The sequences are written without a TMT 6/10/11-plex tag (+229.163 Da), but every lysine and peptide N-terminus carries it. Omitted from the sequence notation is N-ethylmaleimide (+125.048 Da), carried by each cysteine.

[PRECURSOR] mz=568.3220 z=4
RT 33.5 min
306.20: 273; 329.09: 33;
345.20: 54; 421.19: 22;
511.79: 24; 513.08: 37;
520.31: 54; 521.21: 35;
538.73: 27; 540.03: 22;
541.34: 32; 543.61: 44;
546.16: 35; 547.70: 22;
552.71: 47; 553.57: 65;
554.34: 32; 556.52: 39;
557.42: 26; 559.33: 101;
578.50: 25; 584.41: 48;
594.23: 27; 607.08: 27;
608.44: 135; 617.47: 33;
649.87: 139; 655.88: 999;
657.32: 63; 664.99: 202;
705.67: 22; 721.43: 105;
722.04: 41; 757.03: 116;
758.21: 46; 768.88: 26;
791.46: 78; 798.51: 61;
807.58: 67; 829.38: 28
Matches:
1. KLQEEELLATHVDMR [99%]
Formula: C93[13C]8H170N24[15N]2O30S; Precursor error: +3.6 ppm; Matched intensity: 68%; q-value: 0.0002; Protein: Coiled-coil domain-containing protein 50 (Ccdc50, Q810U5); Protein positions: 181-195; Protein's organism: Mus musculus; Neutral mass: 2269.259 Da; Residues whose order the peaks leave open: K1-E6, M14-R15
Annotated peaks:
306.20,y2
421.19,y3
520.31,y4
829.38,y7
608.44,b6++
664.99,b7++
721.43,b8++
757.03,b9++
807.58,b10++
649.87,b13-H2O+++
559.33,a1
655.88,b13+++ or b7-H2O++

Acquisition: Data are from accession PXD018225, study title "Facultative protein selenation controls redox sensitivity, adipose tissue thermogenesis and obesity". Source organism: Mus musculus. Protease used: trypsin. Fragmentation was carried out by CID, with LTQ Orbitrap Velos as the instrument. The fragment scans are low resolution (about ±0.5 m/z).